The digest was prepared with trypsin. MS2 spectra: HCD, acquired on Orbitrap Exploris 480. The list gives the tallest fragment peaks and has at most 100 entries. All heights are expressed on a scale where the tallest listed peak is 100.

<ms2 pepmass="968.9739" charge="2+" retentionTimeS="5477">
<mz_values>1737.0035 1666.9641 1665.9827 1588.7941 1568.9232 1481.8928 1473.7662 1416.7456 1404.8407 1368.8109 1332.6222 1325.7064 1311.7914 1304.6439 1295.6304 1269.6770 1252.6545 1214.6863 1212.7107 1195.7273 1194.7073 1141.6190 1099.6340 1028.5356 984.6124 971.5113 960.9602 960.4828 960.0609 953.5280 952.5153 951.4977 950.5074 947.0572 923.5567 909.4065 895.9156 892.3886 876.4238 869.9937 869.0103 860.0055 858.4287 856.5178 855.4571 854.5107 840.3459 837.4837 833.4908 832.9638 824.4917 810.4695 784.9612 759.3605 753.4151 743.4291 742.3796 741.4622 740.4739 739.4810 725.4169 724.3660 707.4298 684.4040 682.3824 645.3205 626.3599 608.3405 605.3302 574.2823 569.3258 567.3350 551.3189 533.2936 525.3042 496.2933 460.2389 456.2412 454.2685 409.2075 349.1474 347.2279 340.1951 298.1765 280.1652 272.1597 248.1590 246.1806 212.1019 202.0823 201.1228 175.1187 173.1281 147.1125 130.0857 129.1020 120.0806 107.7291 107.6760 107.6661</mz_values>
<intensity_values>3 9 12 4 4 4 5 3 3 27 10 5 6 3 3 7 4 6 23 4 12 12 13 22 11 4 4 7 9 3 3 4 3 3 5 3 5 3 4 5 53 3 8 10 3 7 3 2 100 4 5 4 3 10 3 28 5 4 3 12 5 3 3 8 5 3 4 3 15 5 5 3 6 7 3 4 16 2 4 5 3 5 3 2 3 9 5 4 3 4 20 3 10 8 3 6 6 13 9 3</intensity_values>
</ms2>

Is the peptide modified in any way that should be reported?
No, there is none to report.

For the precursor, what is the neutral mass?
Computed: 1935.933 Da. Method: (m/z − 1.00728) × 2.

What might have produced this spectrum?
NSFDGFQLGLVNANPDTK
Reliability: 0.99
Other contenders: none

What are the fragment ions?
{"imm. F": 120.0806, "y1-H2O": 129.1020, "y1-NH3": 130.0857, "y1": 147.1125, "b2": 202.0823, "y2": 248.1590, "b3": 349.1474, "y4": 460.2389, "y5": 574.2823, "y6": 645.3205, "y7": 759.3605, "y8": 858.4287, "b8-NH3": 892.3886, "b8": 909.4065, "y9": 971.5113, "y10": 1028.5356, "y11": 1141.6190, "y12-NH3": 1252.6545, "y12": 1269.6770, "y13": 1416.7456, "y14": 1473.7662, "y15": 1588.7941}
Another precursor seems to contribute: TVAPSLGVLDKLPIGETVK (2+, m/z 969.07): b2 201.1228, y2 246.1806, b3 272.1597, y3 347.2279, b5 456.2412, y5 533.2936, b6 569.3258, b8 725.4169, y7 743.4291, y8 856.5178, b10 953.5280, y9 984.6124, y10 1099.6340, b12 1194.7073, y11 1212.7107, y12 1311.7914, y13 1368.8109, b14 1404.8407, y14 1481.8928, y15 1568.9232, y16 1665.9827, y17 1737.0035